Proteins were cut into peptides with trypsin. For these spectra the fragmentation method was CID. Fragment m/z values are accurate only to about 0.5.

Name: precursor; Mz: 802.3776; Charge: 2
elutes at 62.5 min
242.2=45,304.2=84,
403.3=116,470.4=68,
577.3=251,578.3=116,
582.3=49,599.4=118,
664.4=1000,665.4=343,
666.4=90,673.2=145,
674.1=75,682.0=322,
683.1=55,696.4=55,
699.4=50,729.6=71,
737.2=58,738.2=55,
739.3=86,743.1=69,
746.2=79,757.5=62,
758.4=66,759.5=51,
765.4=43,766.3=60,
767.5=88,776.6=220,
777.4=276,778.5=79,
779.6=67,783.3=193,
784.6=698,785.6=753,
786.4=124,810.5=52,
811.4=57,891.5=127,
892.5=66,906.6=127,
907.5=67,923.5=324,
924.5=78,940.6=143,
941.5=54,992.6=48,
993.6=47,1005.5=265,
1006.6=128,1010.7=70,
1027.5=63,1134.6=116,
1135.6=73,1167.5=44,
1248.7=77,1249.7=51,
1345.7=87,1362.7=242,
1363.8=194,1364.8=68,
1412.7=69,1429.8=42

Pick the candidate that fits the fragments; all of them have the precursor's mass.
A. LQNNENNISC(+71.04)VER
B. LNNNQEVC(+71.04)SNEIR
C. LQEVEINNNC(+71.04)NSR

A.

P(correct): 90%
Peak assignments: y2 +ER = 304.2, y3 +V = 403.3, y4 +C(+71.04) = 577.3, y5 +S = 664.4, y6 +I = 777.4, y7 +N = 891.5, y8 +N = 1005.5, y9 +E = 1134.6, y10 +N = 1248.7, y11 +N = 1362.7, y11^2 = 682.0, b2 +LQ = 242.2, b4 +NN = 470.4, b5 +E = 599.4, b8 +NNI = 940.6, b9 +S = 1027.5, b12 +C(+71.04)VE = 1429.8, y11-NH3 = 1345.7, b5-NH3 = 582.3, b6-NH3 = 696.4, b7-NH3 = 810.5, b8-NH3 = 923.5, b9-NH3 = 1010.7, b12-NH3 = 1412.7, y4 M+1 = 578.3, y5 M+1 = 665.4, y6 M+1 = 778.5, y7 M+1 = 892.5, b8-NH3 M+1 = 924.5, b8 M+1 = 941.5, y8 M+1 = 1006.6, y9 M+1 = 1135.6, y10 M+1 = 1249.7, y11 M+1 = 1363.8